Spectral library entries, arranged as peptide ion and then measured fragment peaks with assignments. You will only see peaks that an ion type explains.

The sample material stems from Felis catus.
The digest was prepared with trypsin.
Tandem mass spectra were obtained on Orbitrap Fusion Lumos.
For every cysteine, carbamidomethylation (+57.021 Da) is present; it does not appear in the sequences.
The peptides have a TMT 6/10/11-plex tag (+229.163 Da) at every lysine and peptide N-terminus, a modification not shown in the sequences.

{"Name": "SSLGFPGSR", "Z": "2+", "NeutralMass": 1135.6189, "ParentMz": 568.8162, "mzs": [175.118, 230.170, 317.202, 399.199, 416.225, 489.322, 517.317, 559.810, 574.338, 620.316, 693.413, 721.407, 820.432, 962.521], "intensities": [208, 1000, 82, 255, 95, 73, 120, 111, 257, 100, 199, 397, 130, 103], "ann": ["y1", "tag ion", "b1", "y4-NH3", "y4", "a3", "b3", "p-H2O 2+", "b4", "y6", "a5", "b5", "y8", "b8"]}
Confidence: 99%